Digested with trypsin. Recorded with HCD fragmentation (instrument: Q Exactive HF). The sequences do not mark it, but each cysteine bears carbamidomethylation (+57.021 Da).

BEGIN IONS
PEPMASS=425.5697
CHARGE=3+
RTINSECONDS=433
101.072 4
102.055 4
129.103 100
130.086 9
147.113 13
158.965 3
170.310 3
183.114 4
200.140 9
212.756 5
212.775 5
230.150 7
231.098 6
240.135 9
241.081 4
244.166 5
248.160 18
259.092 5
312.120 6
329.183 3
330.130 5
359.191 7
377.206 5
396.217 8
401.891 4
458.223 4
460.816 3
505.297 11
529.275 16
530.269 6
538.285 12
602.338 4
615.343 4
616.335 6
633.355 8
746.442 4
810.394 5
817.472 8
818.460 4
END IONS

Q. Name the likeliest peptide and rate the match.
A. {"AKEEALQKETK": "99%"}

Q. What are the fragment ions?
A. {"147.113": "y1", "248.160": "y2", "377.206": "y3", "505.297": "y4", "633.355": "y5", "746.442": "y6", "817.472": "y7", "538.285": "y9++", "602.338": "y10++", "401.891": "y10+++", "200.140": "b2", "329.183": "b3", "458.223": "b4", "129.103": "y1-H2O", "130.086": "y1-NH3", "230.150": "y2-H2O", "359.191": "y3-H2O", "615.343": "y5-H2O", "616.335": "y5-NH3", "529.275": "y9-H2O++", "183.114": "b2-NH3", "231.098": "int. ET", "241.081": "int. EE-H2O", "259.092": "int. EE", "312.120": "int. EEA-H2O", "330.130": "int. EEA", "101.072": "immonium Q", "102.055": "immonium E"}